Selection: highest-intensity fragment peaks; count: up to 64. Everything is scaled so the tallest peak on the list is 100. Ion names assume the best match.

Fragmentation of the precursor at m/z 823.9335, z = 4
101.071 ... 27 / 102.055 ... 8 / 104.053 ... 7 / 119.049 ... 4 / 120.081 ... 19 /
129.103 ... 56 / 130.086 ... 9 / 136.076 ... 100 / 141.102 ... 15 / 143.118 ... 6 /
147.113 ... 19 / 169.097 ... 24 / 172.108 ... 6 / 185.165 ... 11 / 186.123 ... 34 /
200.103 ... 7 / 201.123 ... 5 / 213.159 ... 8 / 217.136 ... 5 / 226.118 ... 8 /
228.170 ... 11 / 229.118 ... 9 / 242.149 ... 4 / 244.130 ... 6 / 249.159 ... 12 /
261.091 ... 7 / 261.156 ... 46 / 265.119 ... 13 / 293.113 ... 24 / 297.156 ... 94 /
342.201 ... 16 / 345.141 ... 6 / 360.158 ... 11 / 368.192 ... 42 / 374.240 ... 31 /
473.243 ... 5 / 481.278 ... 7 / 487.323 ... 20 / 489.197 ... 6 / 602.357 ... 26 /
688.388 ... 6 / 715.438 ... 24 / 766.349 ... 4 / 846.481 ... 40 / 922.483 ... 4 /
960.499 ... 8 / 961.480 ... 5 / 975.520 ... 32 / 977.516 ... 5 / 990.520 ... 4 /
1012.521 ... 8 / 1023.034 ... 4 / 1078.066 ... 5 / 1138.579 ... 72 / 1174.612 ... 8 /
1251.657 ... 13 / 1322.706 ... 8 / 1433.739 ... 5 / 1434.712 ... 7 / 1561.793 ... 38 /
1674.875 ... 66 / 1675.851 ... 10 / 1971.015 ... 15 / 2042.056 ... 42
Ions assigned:
* 147.113 = y1 +K
* 261.156 = y2 +N
* 374.240 = y3 +L
* 487.323 = y4 +I
* 602.357 = y5 +D
* 715.438 = y6 +I
* 846.481 = y7 +M
* 1138.579 = y9 +YE
* 1251.657 = y10 +L
* 1322.706 = y11 +A
* 228.170 = b2 +VK
* 975.520 = b8
* 1433.739 = b12
* 1561.793 = b13 +Q
* 1674.875 = b14 +I
* 1971.015 = b17 +PAQ
* 2042.056 = b18 +A
* 1078.066 = b19^2 +L
* 129.103 = y1-H2O
* 130.086 = y1-NH3
* 244.130 = y2-NH3
* 977.516 = b17-NH3^2
* 1012.521 = b18-H2O^2
* 141.102 = int(PA-CO)
* 169.097 = int(PA)
* 172.108 = int(AQ-CO)
* 200.103 = int(AQ)
* 201.123 = int(LS)
* 229.118 = int(ID)
* 242.149 = int(QI)
* 261.091 = int(EM)
* 265.119 = int(YE-CO)
* 293.113 = int(YE)
* 297.156 = int(PAQ)
* 342.201 = int(IDI)
* 345.141 = int(SEQ)
* 360.158 = int(MID)
* 368.192 = int(PAQA)
* 473.243 = int(MIDI)
* 481.278 = int(PAQAL)
* 101.071 = imm(Q)
* 102.055 = imm(E)
* 104.053 = imm(M)
* 120.081 = imm(F)
* 136.076 = imm(Y)
Interpretation: VKVDETFRELSEQIPAQALYEMIDILNK
Confidence in the match: 0.99
Mods: none | Monoisotopic mass: 3291.7061 Da | Precursor error: -0.4 ppm | Intensity explained: 87% | Backbone bonds with an ion: 15 of 27 | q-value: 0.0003 | Source protein: DNA polymerase III subunit tau (dnaX, P09122) | Protein positions: 308-335 | Taxon: Bacillus subtilis | Precursor neutral mass: 3291.705 Da

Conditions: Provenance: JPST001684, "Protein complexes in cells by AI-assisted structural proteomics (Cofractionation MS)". Sample origin: Bacillus subtilis subsp. subtilis str. 168. Conditions of this sample: strain: 168. The peptides result from digestion with trypsin. Instrument: Q Exactive.